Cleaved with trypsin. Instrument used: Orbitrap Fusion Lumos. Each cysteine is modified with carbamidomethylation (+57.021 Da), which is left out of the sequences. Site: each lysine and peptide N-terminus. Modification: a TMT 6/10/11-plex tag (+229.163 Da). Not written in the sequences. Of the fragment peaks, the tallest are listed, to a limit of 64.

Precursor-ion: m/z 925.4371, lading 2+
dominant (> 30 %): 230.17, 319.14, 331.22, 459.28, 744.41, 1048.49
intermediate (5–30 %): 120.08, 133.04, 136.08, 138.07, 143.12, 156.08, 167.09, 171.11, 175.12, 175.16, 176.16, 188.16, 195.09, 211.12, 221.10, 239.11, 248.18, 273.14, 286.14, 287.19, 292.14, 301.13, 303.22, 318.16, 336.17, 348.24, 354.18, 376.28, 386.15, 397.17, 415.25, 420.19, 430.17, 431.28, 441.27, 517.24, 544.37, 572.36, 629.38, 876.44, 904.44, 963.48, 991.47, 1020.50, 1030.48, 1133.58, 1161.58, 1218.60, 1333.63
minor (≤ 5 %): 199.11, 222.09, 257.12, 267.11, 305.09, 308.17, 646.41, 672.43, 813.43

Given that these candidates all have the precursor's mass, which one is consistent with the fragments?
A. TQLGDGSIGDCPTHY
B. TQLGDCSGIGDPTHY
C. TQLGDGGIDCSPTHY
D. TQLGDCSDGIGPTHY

B
Matched b and y ion counts: 9 for A, 14 for B, 9 for C and 11 for D.

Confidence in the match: 99%
Assigned peaks:
319.14 → y2
420.19 → y3
517.24 → y4
331.22 → b1
459.28 → b2
572.36 → b3
629.38 → b4
744.41 → b5
904.44 → b6
991.47 → b7
1048.49 → b8
1161.58 → b9
1218.60 → b10
1333.63 → b11
301.13 → y2-H2O
441.27 → b2-H2O
1030.48 → b8-H2O
303.22 → a1
431.28 → a2
544.37 → a3
876.44 → a6
963.48 → a7
1020.50 → a8
1133.58 → a9
143.12 → LG-CO internal
171.11 → LG internal
199.11 → PT internal
211.12 → TH-CO internal
221.10 → TH-H2O internal
239.11 → TH internal
286.14 → LGD internal
305.09 → CSG internal
318.16 → PTH-H2O internal
336.17 → PTH internal
133.04 → C(cam) immonium
136.08 → Y immonium
230.17 → cleaved tag